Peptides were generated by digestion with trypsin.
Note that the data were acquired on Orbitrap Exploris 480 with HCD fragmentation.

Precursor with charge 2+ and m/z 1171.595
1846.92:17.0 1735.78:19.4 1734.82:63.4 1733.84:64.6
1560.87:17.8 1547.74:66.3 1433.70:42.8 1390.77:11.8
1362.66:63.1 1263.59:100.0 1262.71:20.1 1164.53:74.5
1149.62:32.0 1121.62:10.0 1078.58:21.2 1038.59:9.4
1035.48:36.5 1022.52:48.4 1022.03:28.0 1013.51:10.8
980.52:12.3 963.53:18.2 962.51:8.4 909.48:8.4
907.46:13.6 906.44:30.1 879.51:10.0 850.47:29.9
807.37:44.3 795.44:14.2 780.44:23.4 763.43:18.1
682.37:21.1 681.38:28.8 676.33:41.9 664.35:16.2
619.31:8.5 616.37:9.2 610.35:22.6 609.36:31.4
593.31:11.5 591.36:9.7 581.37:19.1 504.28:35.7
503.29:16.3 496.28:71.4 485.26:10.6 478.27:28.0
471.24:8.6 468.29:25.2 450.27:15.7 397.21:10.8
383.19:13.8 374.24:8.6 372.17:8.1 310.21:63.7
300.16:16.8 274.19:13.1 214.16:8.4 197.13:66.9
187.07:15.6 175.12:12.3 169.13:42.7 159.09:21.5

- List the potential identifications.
  EGIPVIWNAVVEEVMGDTEVR (99%)

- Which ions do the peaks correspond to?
  * 159.09 = imm W
* 169.13 = internal PV-CO
* 175.12 = y1
* 187.07 = b2
* 197.13 = internal PV
* 274.19 = y2
* 300.16 = b3
* 310.21 = internal IPV
* 372.17 = internal WNA
* 397.21 = b4
* 471.24 = internal WNAV
* 478.27 = b5-H2O
* 496.28 = b5
* 504.28 = y4
* 581.37 = a6
* 591.36 = b6-H2O
* 609.36 = b6
* 619.31 = y5
* 676.33 = y6
* 681.38 = internal PVIWNA
* 795.44 = b7
* 807.37 = y7
* 906.44 = y8
* 909.48 = b8
* 962.51 = b9-H2O
* 980.52 = b9
* 1013.51 = y18-NH3 2+
* 1022.03 = y18 2+
* 1022.52 = y18 2+ iso1
* 1035.48 = y9
* 1164.53 = y10
* 1263.59 = y11
* 1362.66 = y12
* 1433.70 = y13
* 1547.74 = y14
* 1733.84 = y15
* 1846.92 = y16
Probably co-isolated: VGAPIATDSLLTVSGAGTWGVGLQLADISFIENLK [z=3] - y3 374.24, y4 503.29, y5 616.37, y7 850.47, b11 1038.59, y9 1078.58, y10 1149.62, y12 1390.77, y14 1560.87